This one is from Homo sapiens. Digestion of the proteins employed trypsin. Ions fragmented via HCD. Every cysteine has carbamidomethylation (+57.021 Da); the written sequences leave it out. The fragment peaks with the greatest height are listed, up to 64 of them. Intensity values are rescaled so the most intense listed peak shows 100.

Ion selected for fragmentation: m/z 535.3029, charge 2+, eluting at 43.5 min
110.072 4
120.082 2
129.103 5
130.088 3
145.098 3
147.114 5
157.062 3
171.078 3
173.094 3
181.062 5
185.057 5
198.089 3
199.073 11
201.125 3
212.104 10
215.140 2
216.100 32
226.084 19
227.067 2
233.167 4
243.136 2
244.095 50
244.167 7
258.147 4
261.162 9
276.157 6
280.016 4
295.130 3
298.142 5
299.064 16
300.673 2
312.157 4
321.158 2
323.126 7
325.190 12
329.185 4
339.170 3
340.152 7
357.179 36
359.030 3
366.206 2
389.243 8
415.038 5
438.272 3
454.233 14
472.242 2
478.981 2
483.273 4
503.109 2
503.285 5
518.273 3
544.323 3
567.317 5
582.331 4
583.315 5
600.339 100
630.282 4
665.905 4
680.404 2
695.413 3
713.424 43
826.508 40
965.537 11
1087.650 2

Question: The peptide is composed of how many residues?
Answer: 9 amino acid residues.

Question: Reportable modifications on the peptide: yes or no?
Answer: None to report.

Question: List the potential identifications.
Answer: NELLPNLEK
Confidence: highly likely
Next best: NELIPNLEK (less likely)
Leucine and isoleucine cannot be told apart here.

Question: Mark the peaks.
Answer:
mz,ion
129.103,y_1-H2O
130.088,y_1-NH3
147.114,y_1
212.104,internal-PN
215.140,internal-EL-CO
216.100,a_2
226.084,b_2-H2O
227.067,b_2-NH3
243.136,internal-EL
244.095,b_2
258.147,y_2-H2O
276.157,y_2
300.673,y_5++
325.190,internal-LPN
329.185,a_3
339.170,b_3-H2O
340.152,b_3-NH3
357.179,b_3
389.243,y_3
438.272,internal-LLPN
454.233,internal-PNLE
503.285,y_4
567.317,b_5
582.331,y_5-H2O
583.315,y_5-NH3
600.339,y_5
695.413,y_6-H2O
713.424,y_6
826.508,y_7